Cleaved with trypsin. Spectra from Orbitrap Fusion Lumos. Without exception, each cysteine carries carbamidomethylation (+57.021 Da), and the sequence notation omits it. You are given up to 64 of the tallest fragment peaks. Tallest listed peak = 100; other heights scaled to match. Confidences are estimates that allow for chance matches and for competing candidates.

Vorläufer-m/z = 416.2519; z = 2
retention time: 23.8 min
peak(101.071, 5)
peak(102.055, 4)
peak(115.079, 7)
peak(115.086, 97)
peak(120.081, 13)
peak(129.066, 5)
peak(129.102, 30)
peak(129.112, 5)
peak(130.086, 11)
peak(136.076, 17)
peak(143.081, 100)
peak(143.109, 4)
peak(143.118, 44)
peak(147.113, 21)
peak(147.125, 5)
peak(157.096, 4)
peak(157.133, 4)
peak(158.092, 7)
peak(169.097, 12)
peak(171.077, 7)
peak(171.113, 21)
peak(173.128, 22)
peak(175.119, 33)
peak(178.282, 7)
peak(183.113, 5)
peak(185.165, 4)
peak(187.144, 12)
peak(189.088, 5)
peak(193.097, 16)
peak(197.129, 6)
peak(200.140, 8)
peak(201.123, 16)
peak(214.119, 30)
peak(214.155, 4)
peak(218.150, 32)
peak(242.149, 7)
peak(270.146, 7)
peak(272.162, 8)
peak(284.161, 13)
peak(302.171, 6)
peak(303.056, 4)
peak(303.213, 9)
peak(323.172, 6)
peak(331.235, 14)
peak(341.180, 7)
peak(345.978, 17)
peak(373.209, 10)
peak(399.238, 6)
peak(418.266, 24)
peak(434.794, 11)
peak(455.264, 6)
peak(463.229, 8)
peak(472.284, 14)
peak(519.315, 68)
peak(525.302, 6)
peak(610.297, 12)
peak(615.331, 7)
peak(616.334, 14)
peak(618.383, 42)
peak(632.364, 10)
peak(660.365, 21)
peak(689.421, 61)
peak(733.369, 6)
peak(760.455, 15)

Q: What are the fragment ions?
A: b2 143.08 | a2 115.09 | y5 519.32 | y7 689.42 | int(AV-CO) 143.12 | y6 618.38 | y2 218.15 | b3 214.12 | y1-H2O 129.10 | y4 418.27 | int(AV) 171.11 | y1 147.11 | y2-NH3 201.12 | y8 760.46 | y3 331.24 | int(TSL-H2O) 284.16 | y1-NH3 130.09 | int(TSLA) 373.21 | int(AVT) 272.16 | y2-H2O 200.14 | int(TS-H2O) 171.08 | int(AAV) 242.15 | int(TSL) 302.17 | int(TS) 189.09

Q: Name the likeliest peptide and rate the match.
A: AAAVTSLAK
Reliability: 99%
Lower-ranked matches: nothing close